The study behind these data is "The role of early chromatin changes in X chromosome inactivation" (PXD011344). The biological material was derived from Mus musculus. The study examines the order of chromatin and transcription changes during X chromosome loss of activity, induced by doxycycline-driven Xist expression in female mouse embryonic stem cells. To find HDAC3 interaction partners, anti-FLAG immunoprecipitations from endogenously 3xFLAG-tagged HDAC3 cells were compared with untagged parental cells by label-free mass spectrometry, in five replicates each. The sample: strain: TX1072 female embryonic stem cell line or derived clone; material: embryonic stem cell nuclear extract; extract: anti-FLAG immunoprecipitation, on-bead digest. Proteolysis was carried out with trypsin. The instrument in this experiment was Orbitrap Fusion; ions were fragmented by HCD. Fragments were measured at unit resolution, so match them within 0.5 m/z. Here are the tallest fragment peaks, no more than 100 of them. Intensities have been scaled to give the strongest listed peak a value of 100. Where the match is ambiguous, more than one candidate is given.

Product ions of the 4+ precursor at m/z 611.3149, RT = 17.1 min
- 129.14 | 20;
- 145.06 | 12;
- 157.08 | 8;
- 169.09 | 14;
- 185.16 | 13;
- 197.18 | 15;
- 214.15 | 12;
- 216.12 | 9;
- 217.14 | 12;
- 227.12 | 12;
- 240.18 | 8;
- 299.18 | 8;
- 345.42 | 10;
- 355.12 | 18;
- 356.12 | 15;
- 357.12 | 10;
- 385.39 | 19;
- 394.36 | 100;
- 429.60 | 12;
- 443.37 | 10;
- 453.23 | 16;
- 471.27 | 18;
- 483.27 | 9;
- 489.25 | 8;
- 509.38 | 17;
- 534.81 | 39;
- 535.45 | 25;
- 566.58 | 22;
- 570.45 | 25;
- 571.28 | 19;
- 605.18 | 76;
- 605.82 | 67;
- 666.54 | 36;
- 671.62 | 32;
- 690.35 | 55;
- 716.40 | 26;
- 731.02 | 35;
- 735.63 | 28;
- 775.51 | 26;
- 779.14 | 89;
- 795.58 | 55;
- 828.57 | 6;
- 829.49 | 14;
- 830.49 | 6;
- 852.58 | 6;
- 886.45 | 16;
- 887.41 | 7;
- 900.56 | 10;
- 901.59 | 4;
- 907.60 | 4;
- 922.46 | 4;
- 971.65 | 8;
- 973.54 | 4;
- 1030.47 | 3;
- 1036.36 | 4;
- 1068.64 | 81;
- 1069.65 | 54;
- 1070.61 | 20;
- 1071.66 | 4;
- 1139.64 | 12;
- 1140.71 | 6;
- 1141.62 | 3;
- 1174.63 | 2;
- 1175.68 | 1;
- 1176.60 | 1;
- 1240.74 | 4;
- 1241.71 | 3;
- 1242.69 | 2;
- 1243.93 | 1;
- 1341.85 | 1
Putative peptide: TDKTDEPVSGATTAPAALSPQEKK
Chance of being right: 0.99
PTMs: none; Error: +0.8 ppm; Share of listed intensity explained: 53%; Protein: Tensin-1 (Tns1, E9Q0S6); Measured neutral mass: 2441.230 Da
Peak assignments: 129.14 = y1-H2O | 217.14 = b2 | 345.42 = b3 or b6++ | 394.36 = b7++ | 534.81 = y10++ | 570.45 = y11++ | 666.54 = y20+++ | 671.62 = y13++ | 690.35 = b6 | 716.40 = y6 | 735.63 = y15++ | 779.14 = y16++ | 828.57 = y17++ | 829.49 = y7 | 830.49 = y7 M+1 | 886.45 = b8 | 887.41 = b8 M+1 | 900.56 = y8 | 901.59 = y8 M+1 | 907.60 = b19++ | 971.65 = y9 | 973.54 = b9 | 1030.47 = b10 | 1068.64 = y10 | 1069.65 = y10 M+1 | 1139.64 = y11 | 1140.71 = y11 M+1 | 1240.74 = y12 | 1241.71 = y12 M+1 | 1341.85 = y13